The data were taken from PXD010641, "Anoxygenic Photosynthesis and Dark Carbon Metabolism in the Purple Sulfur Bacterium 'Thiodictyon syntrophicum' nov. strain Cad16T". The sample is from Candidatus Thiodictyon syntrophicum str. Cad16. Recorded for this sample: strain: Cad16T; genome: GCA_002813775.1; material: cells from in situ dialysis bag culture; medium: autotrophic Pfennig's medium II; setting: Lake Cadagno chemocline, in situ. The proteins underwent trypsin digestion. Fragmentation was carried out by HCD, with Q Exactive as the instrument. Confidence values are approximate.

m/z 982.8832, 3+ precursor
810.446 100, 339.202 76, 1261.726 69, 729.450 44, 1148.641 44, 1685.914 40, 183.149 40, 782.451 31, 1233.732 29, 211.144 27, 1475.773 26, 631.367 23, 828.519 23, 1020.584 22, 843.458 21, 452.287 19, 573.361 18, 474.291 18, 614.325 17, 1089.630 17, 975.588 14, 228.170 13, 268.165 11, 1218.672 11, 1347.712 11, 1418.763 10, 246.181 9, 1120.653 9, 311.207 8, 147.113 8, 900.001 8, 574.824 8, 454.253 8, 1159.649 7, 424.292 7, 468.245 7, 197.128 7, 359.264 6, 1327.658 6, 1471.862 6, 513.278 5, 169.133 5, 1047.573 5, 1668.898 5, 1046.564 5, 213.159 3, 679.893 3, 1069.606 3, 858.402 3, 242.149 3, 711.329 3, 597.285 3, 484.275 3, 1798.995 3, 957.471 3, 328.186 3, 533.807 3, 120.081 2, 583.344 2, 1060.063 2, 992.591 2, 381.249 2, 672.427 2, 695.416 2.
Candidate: DRLGATPVPLQLPIGAEENFVGVVDLVK (near certain)
Mods: none | Share of listed intensity explained: 94% | Backbone bonds with an ion: 22 of 27 | Organism: Candidatus Thiodictyon
Identified fragments: 147.113 = y(1), 246.181 = y(2), 359.264 = y(3), 474.291 = y(4), 573.361 = y(5), 672.427 = y(6), 729.450 = y(7), 828.519 = y(8), 975.588 = y(9), 1089.630 = y(10), 1218.672 = y(11), 1347.712 = y(12), 1418.763 = y(13), 1475.773 = y(14), 1685.914 = y(16), 843.458 = y(16)^2, 1798.995 = y(17), 900.001 = y(17)^2, 513.278 = b(5), 614.325 = b(6), 810.446 = b(8), 454.253 = b(9)^2, 1020.584 = b(10), 1148.641 = b(11), 574.824 = b(11)^2, 1261.726 = b(12), 631.367 = b(12)^2, 679.893 = b(13)^2, 1471.862 = b(14), 1060.063 = b(20)^2, 228.170 = y(2)-H2O, 1668.898 = y(16)-NH3, 782.451 = a(8), 992.591 = a(10), 1120.653 = a(11), 1233.732 = a(12), 169.133 = internal PV-CO, 183.149 = internal PL-CO, 197.128 = internal PV, 211.144 = internal PL, 213.159 = internal LV, 242.149 = internal LQ, 268.165 = internal PIG, 328.186 = internal VDL, 339.202 = internal PLQ, 381.249 = internal LPIG, 452.287 = internal PLQL, 468.245 = internal PIGAE, 597.285 = internal PIGAEE, 120.081 = immonium F